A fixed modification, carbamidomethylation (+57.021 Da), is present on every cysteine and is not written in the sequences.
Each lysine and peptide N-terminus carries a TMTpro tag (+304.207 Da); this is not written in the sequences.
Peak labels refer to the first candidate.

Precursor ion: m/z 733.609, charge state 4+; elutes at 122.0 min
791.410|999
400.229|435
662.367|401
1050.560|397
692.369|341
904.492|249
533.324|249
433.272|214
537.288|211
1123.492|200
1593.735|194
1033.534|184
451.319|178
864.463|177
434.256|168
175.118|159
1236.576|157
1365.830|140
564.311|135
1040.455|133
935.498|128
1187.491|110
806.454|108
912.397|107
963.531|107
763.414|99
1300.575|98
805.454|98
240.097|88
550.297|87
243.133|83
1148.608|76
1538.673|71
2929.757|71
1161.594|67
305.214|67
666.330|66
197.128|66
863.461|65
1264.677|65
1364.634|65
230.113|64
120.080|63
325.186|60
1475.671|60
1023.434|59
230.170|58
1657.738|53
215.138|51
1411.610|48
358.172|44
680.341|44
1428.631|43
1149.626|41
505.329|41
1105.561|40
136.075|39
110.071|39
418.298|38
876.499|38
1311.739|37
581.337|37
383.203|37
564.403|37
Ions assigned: [(110.071, "imm. H"), (175.118, "y_1"), (197.128, "int LT-18"), (215.138, "int LT"), (230.113, "int TQ"), (243.133, "int EL"), (305.214, "cleaved tag"), (358.172, "int TQQ"), (383.203, "y_3-17"), (400.229, "y_3"), (434.256, "b_1"), (505.329, "a_2"), (533.324, "b_2"), (537.288, "y_4"), (662.367, "b_3"), (666.330, "y_5"), (763.414, "a_4"), (791.410, "b_4"), (876.499, "a_5"), (904.492, "b_5"), (912.397, "y_7"), (1023.434, "y_8-17"), (1033.534, "b_6"), (1040.455, "y_8"), (1123.492, "y_9-64"), (1161.594, "b_7"), (1187.491, "y_9"), (1236.576, "y_10-64"), (1300.575, "y_10"), (1364.634, "y_11-64"), (1411.610, "y_11-17"), (1428.631, "y_11"), (1538.673, "y_12-18"), (1593.735, "y_13-64"), (1657.738, "y_13")]
Shortlist:
  EVEELEQLTQQLM(+15.99)QDMEHPQR | 99%
Formula: C116[13C]7H200N32[15N]2O44S2; Monoisotopic mass: 2930.4075 Da; Share of listed intensity explained: 63%; Bond coverage: 17 of 20; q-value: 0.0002; From protein: Zyxin (Zyx, Q62523); Protein positions: 347-367; Protein's organism: Mus musculus; Residues the ladder does not order: T9-Q10, D15-M16, P19-Q20
Likely also present: QMQLENVSVALEFLDR, charge 3, m/z 732.73; its peaks: y_4 550.297, b_2 564.311, b_3 692.369, b_4 805.454, y_7 863.461

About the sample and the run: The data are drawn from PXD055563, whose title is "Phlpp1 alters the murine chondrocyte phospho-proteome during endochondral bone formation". Organism: Mus musculus. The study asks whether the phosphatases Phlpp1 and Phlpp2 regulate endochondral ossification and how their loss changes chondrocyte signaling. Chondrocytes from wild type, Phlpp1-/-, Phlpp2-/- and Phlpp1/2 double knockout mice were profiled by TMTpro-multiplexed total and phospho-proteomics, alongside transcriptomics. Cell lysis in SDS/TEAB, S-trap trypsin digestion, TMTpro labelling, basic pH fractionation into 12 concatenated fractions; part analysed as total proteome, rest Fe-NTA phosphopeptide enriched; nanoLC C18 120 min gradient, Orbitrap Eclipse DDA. Conditions of this sample: material: chondrocytes; extract: total protein (unenriched); fraction: 03. The proteins underwent trypsin digestion.